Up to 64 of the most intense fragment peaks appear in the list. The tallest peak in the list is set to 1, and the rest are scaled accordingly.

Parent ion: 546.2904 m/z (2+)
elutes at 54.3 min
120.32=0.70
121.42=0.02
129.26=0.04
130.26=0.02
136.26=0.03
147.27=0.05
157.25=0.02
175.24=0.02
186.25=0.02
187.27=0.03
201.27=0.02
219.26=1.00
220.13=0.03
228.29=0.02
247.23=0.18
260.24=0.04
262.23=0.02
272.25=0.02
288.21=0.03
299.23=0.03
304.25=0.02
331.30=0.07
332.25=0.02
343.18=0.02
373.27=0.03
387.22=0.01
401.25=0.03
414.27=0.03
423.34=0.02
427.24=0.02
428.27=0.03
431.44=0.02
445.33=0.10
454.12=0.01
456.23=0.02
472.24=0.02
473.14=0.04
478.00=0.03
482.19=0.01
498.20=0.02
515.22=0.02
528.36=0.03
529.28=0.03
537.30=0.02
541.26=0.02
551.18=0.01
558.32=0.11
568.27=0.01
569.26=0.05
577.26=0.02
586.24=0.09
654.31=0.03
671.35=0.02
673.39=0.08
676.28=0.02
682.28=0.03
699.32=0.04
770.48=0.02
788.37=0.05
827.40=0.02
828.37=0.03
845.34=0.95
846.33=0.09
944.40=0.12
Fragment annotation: [(147.27, "y1"), (260.24, "y2"), (331.30, "y3"), (445.33, "y4"), (558.32, "y5"), (673.39, "y6"), (788.37, "y7"), (845.34, "y8"), (944.40, "y9"), (247.23, "b2"), (304.25, "b3"), (129.26, "y1-18"), (428.27, "y4-17"), (541.26, "y5-17"), (770.48, "y7-18"), (828.37, "y8-17"), (401.25, "b4-18"), (219.26, "a2"), (846.33, "y8 isotope")]
Peptide call: FVGN(+0.98)DINALK - 0.99
Modifications: deamidation on N4 | Elemental formula: C49H78N12O16 | Mass error: +0.3 ppm | Bonds covered: 9 of 9 | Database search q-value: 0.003 | Source protein: Uncharacterized protein (SPN3US_0054, G5DEE7) | Position in protein: 211-220 | Stretches of unproven order: none

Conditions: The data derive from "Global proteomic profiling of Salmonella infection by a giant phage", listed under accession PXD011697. Source organism: Salmonella phage SPN3US. Experimental condition: material: cells; medium: M9CA medium with glucose. Proteins were digested with trypsin. The instrument in this experiment was Orbitrap Fusion Lumos. Fragment masses are of low resolution, good to about 0.5 m/z.